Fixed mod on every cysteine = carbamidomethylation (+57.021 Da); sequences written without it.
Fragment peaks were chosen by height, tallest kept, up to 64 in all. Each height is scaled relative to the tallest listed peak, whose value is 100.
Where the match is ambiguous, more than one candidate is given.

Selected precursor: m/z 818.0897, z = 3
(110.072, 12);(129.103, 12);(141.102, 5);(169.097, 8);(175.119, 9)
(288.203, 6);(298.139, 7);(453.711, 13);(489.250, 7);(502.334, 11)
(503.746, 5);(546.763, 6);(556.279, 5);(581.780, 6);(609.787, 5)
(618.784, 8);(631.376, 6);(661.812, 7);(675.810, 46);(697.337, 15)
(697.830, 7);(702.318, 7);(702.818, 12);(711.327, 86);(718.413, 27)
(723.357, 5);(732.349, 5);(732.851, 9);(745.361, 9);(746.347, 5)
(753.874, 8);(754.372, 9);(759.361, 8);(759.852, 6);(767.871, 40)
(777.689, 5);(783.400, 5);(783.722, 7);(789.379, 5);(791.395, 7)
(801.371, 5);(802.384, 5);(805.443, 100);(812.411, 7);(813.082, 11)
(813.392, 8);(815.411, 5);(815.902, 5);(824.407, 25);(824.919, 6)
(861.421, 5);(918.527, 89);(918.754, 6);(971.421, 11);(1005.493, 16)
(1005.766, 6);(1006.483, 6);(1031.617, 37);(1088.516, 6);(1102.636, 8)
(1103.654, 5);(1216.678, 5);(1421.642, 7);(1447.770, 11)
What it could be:
#1 APEKPMHDVSSGNALLSSETILR	99%
Mods: none
Molecular formula: C104H174N30O36S
Monoisotopic mass: 2451.2428 Da
Intensity explained: 74%
Bonds covered: 16 of 22
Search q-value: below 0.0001
Neutral mass: 2451.247 Da
Residues whose order the peaks leave open: A1-P2, K4-H7, S11-G12, T20-I21
Fragment ions: 175.119: y1 +R, 288.203: y2 +L, 502.334: y4 +TI, 631.376: y5 +E, 718.413: y6 +S, 805.443: y7 +S, 918.527: y8 +L, 1031.617: y9 +L, 1102.636: y10 +A, 1216.678: y11 +N, 1447.770: y14 +SSG, 169.097: b2 +AP, 298.139: b3 +E, 791.395: b7, 453.711: b8++ +D, 1005.493: b9 +V, 546.763: b10++ +S, 618.784: b12++ +SG, 675.810: b13++ +N, 1421.642: b14 +A, 711.327: b14++, 767.871: b15++ +L, 824.407: b16++ +L, 609.787: b12-H2O++, 702.318: b14-H2O++, 702.818: b14-NH3++, 759.361: b15-NH3++, 815.411: b16-H2O++, 815.902: b16-NH3++, 141.102: a2, 812.411: p-NH3+++, 110.072: Imm-H

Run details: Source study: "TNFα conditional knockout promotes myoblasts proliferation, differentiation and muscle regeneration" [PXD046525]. Species sampled: Mus musculus. Sample details: material: primary myoblasts; genotype: floxed control (Tnf flox); time: 2 days differentiation; extract: nuclear protein fraction. Protein digestion was performed with trypsin. Instrument: Orbitrap Exploris 480; fragmentation: HCD.